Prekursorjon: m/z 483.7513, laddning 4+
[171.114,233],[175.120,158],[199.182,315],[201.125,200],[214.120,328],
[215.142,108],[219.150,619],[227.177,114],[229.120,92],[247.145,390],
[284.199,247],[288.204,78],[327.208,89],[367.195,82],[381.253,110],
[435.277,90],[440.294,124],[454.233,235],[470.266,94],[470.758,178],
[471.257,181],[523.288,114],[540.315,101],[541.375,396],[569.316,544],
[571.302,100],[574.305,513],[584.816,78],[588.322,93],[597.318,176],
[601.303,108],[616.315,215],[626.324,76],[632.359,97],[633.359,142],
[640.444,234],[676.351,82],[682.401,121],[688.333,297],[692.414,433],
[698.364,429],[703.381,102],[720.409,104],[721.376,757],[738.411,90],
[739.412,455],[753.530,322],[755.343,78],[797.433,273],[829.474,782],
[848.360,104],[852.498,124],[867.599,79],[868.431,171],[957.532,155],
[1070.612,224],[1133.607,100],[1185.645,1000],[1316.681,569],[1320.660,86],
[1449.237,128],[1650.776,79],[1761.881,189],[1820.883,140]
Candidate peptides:
* [Carbamidomethyl]-LKGEMMDLQHGSLFLR: likely, 65%
* LK[Carbamidomethyl]GEMMDLQHGSLFLR: unlikely, 15%
* anything else: unlikely, 20%
The doubt is over which residue is modified.
Neutral mass: 1930.976 Da
Annotation (top candidate): b1 171.114; y1 175.120; y2 288.204; y3 435.277; y8-H2O++ 470.266; y8-NH3++ 470.758; y8-NH3++ isotope 471.257; y10-NH3++ 584.816; a5 588.322; b5 616.315; y6 692.414; y7 829.474; y8 957.532; y9 1070.612; y10 1185.645; y11 1316.681; y15 1761.881

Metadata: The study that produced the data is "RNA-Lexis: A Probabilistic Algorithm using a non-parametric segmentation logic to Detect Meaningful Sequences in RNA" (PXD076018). Species of origin: Homo sapiens. RNA pull-down; on-bead reduction (DTT), alkylation (iodoacetamide) in urea, trypsin digestion overnight; Evosep One 30 samples/day (44 min) on 15 cm C18 column; Orbitrap Exploris 480, positive mode, top-20 HCD data-dependent acquisition. The peptides come from proteins digested with trypsin. Instrument = Orbitrap Exploris 480. Fragment m/z values are singly charged equivalents where a charge could be assigned, and as recorded otherwise.